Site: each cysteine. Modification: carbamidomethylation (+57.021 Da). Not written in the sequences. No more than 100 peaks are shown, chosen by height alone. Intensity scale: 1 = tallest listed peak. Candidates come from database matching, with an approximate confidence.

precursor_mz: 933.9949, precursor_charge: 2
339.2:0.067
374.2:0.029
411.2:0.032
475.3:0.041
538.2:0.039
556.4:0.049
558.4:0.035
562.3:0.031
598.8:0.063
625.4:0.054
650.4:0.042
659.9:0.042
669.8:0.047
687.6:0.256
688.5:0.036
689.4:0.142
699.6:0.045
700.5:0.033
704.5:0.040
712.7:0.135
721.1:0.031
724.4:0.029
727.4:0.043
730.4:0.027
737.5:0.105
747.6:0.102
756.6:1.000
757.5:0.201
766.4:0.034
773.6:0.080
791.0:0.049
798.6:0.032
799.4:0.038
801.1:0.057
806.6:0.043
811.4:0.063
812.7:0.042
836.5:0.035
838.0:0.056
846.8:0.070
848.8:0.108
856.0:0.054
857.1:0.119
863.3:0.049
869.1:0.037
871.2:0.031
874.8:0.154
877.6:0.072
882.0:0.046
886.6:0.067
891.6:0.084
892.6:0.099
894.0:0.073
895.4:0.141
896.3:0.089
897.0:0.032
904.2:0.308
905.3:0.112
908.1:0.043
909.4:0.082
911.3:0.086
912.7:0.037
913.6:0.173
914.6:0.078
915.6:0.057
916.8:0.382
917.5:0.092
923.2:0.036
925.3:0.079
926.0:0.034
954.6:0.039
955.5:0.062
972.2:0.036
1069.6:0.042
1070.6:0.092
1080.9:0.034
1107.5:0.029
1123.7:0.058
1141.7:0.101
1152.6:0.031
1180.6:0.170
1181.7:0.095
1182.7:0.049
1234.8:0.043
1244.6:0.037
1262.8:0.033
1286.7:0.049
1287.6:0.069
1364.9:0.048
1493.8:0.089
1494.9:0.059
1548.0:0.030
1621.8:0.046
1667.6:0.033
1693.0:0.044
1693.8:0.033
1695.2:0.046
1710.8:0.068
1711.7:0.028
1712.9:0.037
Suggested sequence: LLEAHYARPEIAEQAR
Reliability: 99%
PTMs: none
Theoretical neutral mass: 1865.9748 Da
Precursor error: +0.2 ppm
Cleavages seen: 9 of 15
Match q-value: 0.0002
Protein match: Retinol-binding protein 3 (Rbp3, G3V8Q4)
Organism: Rattus norvegicus
Marked peaks: 374.2 y3 +QAR, 687.6 y6 +IAE, 913.6 y8 +PE, 1069.6 y9 +R, 756.6 y13 2+, 727.4 b6, 954.6 b8 +AR, 1180.6 b10 +PE, 1364.9 b12 +IA, 1493.8 b13 +E, 1621.8 b14 +Q, 1693.0 b15 +A, 556.4 y5-H2O, 799.4 y7-NH3, 895.4 y8-H2O, 1123.7 y10-NH3, 1286.7 y11-NH3, 747.6 b13 2+ or y13-H2O 2+, 688.5 y6 13C, 896.3 y8-H2O 13C, 914.6 y8 13C, 1181.7 b10 13C, 1693.8 b15 13C

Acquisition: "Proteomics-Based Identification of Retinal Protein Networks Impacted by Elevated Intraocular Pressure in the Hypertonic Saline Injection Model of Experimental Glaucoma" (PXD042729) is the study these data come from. Source species: Rattus norvegicus. The study asks how elevated intraocular pressure changes the retina proteome in a rat model of glaucoma. Ocular hypertension was induced in male retired breeder Brown Norway rats by hypertonic saline injection into an episcleral vein, and retinae were collected three weeks later. These were compared with normotensive control retinae by label-free shotgun proteomics, with selected proteins verified by targeted PRM. Sample conditions: strain: Brown Norway; material: retina. The protein sample was treated with trypsin for digestion. Note that the instrument was LTQ Orbitrap Velos. The fragment scans are low resolution (about ±0.5 m/z).